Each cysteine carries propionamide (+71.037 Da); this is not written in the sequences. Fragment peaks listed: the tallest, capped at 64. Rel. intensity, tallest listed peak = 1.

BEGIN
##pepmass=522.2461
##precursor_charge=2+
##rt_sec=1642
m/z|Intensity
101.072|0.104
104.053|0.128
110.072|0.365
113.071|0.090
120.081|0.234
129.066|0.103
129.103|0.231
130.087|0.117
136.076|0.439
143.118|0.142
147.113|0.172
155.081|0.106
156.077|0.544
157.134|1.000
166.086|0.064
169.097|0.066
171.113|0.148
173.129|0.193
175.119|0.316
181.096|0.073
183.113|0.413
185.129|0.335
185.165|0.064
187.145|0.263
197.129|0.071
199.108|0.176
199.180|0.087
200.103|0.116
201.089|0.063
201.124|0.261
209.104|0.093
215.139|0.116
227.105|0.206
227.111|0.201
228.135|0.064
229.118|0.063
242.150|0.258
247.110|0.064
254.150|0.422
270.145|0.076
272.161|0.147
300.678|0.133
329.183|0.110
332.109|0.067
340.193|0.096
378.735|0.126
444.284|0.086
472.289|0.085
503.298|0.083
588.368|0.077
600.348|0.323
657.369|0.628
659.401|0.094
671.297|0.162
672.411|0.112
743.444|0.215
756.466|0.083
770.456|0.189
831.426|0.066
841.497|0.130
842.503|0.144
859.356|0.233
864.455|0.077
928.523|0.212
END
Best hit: ALGMSDELAH, confident
Mods: none | Monoisotopic mass: 1042.4753 Da | Error: +2.2 ppm | Share of listed intensity explained: 30% | Cleavages seen: 6 of 9 | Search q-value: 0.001 | Residues whose order the peaks leave open: A1-L2, S5-E7
Fragment assignments:
157.134,a2
156.077,y1
110.072,imm H
185.129,b2
242.150,b3
859.356,y8
227.111,y2
671.297,y6
104.053,imm M
340.193,y3
209.104,y2-18
332.109,internal SDE

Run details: Digestion protease: trypsin. Note that the instrument was Q Exactive.